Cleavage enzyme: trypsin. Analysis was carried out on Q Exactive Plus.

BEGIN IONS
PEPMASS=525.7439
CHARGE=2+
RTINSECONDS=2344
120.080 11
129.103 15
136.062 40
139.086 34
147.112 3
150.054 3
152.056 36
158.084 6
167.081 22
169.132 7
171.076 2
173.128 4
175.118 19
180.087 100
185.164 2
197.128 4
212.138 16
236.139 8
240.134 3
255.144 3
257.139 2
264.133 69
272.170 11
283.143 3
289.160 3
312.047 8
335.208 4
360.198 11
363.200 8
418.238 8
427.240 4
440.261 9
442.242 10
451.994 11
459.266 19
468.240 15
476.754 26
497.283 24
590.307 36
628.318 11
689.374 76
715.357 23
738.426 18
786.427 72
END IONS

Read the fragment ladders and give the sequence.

The precursor sits at m/z 525.7439 with charge 2+, so the neutral mass is 1049.473 Da.

y fragments, read from the C-terminus, starting with one water and one proton (19.018):
y1 175.118: +156.100 = R
y ion 289.160: +114.042 = possibly N, or G + G
y ion 360.198: +71.038 = A
y ion 459.266: +99.068 = V
y ion 590.307: +131.041 = M
y ion 689.374: +99.067 = V
y ion 786.427: +97.053 = P
Taking the last y ion from MH+ leaves 264.05 = a gap of unknown composition

Reading, N- to C-terminus: (264.05 Da)PVMVA(114.042 Da)R (unresolved stretches are given as masses).

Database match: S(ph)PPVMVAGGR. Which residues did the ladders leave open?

264.05: S(ph)P, 264.051 by calculation
114.042: GG, 114.043 by calculation
The peptide's calculated mass is 1049.473 Da.

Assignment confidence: 0.99
Peaks accounted for:
mz,ion
689.37,y7
786.43,y8
264.13,b3-H3PO4
590.31,y6
476.75,precursor-H3PO4++
167.08,b2-H3PO4
459.27,y5
175.12,y1
360.20,y4
442.24,y9++
363.20,b4-H3PO4
169.13,PV-CO internal
197.13,PV internal
289.16,y3